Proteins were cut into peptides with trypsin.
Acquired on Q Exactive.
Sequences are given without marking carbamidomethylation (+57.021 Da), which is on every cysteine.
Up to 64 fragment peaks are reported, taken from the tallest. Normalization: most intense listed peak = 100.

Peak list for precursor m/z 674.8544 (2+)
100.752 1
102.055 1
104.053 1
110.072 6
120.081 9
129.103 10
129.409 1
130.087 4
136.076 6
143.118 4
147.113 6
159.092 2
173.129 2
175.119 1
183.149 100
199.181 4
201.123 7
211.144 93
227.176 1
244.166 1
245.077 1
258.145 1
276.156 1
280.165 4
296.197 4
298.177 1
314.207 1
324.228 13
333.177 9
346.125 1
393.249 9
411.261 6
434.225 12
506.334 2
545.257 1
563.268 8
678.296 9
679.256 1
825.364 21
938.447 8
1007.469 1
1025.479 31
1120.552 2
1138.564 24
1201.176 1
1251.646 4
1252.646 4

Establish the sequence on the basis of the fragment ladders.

The neutral mass is 1347.694 Da for the 2+ precursor at m/z 674.8544.

y-ion ladder, read starting at the C-terminus, from H2O plus a proton (19.018):
y1 147.113: +128.095 = K
y2 276.156: +129.043 = E
y3 333.177: +57.021 = G
y4 434.225: +101.048 = T
y5 563.268: +129.043 = E
y6 678.296: +115.028 = D
y7 825.364: +147.068 = F
y8 938.447: +113.083 = L/I
y9 1025.479: +87.032 = S
y10 1138.564: +113.085 = L/I
y11 1251.646: +113.082 = L/I
From the end of the y ladder to the whole peptide (MH+): 97.06 = P

Beginning at a proton (1.007), read the b ions from the N-terminus:
b2 211.144: +210.137 = a mass that would fit L/I + P
b3 324.228: +113.084 = L/I
b4 411.261: +87.033 = S

The spectrum is assigned to PLISIFDETGEK, calculated mass 1347.692 Da. The masses do not tell L from I, so that choice is not read from the ladders.

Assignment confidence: 0.99
Annotated peaks: 147.113: y(1) +K; 276.156: y(2) +E; 333.177: y(3) +G; 434.225: y(4) +T; 563.268: y(5) +E; 678.296: y(6) +D; 825.364: y(7) +F; 938.447: y(8) +I; 1025.479: y(9) +S; 1138.564: y(10) +I; 1251.646: y(11) +L; 211.144: b(2) +PL; 324.228: b(3) +I; 411.261: b(4) +S; 129.103: y(1)-18; 130.087: y(1)-17; 258.145: y(2)-18; 545.257: y(5)-18; 1007.469: y(9)-18; 1120.552: y(10)-18; 393.249: b(4)-18; 506.334: b(5)-18; 183.149: a(2); 173.129: IS-28 internal; 199.181: LI-28 internal; 201.123: IS internal; 227.176: LI internal; 245.077: DE internal; 296.197: LIS-18 internal; 314.207: LIS internal; 346.125: DET internal; 102.055: imm. E; 120.081: imm. F; 1252.646: y(11) isotope